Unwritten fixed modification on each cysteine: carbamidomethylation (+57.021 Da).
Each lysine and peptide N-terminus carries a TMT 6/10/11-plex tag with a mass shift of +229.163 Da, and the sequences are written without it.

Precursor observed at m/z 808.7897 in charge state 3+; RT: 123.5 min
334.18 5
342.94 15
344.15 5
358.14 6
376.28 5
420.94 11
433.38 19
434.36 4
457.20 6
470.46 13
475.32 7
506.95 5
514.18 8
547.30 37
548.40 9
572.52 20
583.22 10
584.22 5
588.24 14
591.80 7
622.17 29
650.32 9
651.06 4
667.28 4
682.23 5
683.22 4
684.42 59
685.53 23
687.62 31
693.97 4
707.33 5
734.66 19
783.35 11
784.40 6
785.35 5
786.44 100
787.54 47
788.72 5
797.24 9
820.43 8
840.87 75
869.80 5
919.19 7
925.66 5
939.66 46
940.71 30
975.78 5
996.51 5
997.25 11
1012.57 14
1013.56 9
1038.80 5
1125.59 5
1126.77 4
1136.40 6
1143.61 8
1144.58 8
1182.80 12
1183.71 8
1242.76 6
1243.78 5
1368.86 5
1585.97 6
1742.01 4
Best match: NMIVVPEMVGSVVGVHNGK, almost certain, 99%
Modified residues: only the fixed ones; Elemental formula: C101[13C]8H184N26[15N]2O29S2; Backbone bonds with an ion: 16 of 18; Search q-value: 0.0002; Taxon: Paratrimastix pyriformis
Annotation:
334.18 5 unknown
342.94 15 y4^2
344.15 5 unknown
358.14 6 unknown
376.28 5 y1
420.94 11 y6^2
433.38 19 y2
434.36 4 y2 13C
457.20 6 b2-H2O
470.46 13 y7^2
475.32 7 b2
506.95 5 unknown
514.18 8 unknown
547.30 37 y3
548.40 9 y3 13C
572.52 20 b8^2
583.22 10 y10-H2O^2 or y10-NH3^2
584.22 5 unknown
588.24 14 b3
591.80 7 y10^2
622.17 29 b9^2
650.32 9 b10^2
651.06 4 unknown
667.28 4 unknown
682.23 5 unknown
683.22 4 unknown
684.42 59 y4
685.53 23 y4 13C
687.62 31 b4
693.97 4 b11^2
707.33 5 unknown
734.66 19 b12-H2O^2
783.35 11 y5
784.40 6 y5 13C
785.35 5 unknown
786.44 100 b5
787.54 47 b5 13C
788.72 5 unknown
797.24 9 unknown
820.43 8 y14^2
840.87 75 y6
869.80 5 y15^2
919.19 7 y16^2
925.66 5 unknown
939.66 46 y7 or b16^2
940.71 30 unknown
975.78 5 y17^2
996.51 5 b17^2
997.25 11 unknown
1012.57 14 b7
1013.56 9 b7 13C
1038.80 5 y8
1125.59 5 unknown
1126.77 4 unknown
1136.40 6 unknown
1143.61 8 b8
1144.58 8 unknown
1182.80 12 y10
1183.71 8 y10 13C
1242.76 6 b9
1243.78 5 b9 13C
1368.86 5 b11-H2O
1585.97 6 unknown
1742.01 4 unknown

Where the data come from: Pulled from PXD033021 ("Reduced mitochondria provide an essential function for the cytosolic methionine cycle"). Species sampled: Paratrimastix pyriformis. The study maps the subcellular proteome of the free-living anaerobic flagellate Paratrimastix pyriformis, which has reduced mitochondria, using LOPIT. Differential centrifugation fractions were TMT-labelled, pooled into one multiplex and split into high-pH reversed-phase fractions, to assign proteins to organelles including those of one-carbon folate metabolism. Sample conditions: material: cells; tmt channels: differential centrifugation subcellular fractions (LOPIT). Enzyme used for proteolysis: trypsin. Tandem mass spectra were obtained on Orbitrap Fusion by means of CID fragmentation. Fragment m/z values are accurate only to about 0.5.